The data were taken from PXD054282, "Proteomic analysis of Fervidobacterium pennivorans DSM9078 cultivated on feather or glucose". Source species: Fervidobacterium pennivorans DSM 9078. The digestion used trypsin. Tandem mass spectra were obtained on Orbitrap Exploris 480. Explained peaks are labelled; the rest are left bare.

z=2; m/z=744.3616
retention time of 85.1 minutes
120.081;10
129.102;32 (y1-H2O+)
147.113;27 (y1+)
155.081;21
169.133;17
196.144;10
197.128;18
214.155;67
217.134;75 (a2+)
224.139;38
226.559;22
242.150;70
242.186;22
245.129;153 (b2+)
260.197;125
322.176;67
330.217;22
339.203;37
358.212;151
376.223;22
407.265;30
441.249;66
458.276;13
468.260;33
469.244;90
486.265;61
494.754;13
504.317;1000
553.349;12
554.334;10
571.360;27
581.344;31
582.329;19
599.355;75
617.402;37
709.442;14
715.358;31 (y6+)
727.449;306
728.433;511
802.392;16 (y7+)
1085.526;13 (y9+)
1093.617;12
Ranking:
  IMASPWSPPGWMK (highly likely, 90%)
PTMs: none | Formula: C70H102N16O16S2 | Calculated monoisotopic mass: 1486.7101 Da | Bond coverage: 5 of 12 | Protein: O-glycosyl hydrolase (Ferpe_0453, H9UAQ0) | Location: 193-205 | Observed mass: 1486.709 Da | Order not fixed by the main ion series: I1-M2, A3-S4, P5-W6, P8-M12